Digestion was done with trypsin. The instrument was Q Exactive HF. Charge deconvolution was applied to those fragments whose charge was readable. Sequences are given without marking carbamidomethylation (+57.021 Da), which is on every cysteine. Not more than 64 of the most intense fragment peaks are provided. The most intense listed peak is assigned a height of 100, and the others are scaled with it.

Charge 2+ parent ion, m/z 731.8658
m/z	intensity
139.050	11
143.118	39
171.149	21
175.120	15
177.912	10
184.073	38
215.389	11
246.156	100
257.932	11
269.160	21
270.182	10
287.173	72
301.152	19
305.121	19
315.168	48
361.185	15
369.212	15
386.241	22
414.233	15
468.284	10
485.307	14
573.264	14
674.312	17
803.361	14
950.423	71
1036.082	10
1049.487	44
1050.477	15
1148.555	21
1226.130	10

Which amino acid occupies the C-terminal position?
R, arginine.

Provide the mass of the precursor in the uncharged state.
That works out to 1461.717 Da: (m/z − 1.00728) × 2.

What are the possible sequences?
GSGIVVFETPDDAR
Confidence: almost certain, 99%

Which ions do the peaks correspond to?
175.120,y1
184.073,b3-H2O
246.156,y2
270.182,internal-GIV
287.173,a4
315.168,b4
361.185,y3
386.241,a5
414.233,b5
573.264,y5
674.312,y6
803.361,y7
950.423,y8
1049.487,y9
1148.555,y10

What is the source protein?
RRM domain-containing protein (SMACR_08294, A0A8S8ZQ09), residues 215 to 228.

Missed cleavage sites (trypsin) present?
No missed sites.

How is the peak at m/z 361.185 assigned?
The peak at m/z 361.185 comes from y3, that is, the last 3 residues (DAR), charge 1+.

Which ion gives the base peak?
m/z 246.156 corresponds to y2, i.e. the last 2 residues (AR), charge 1+.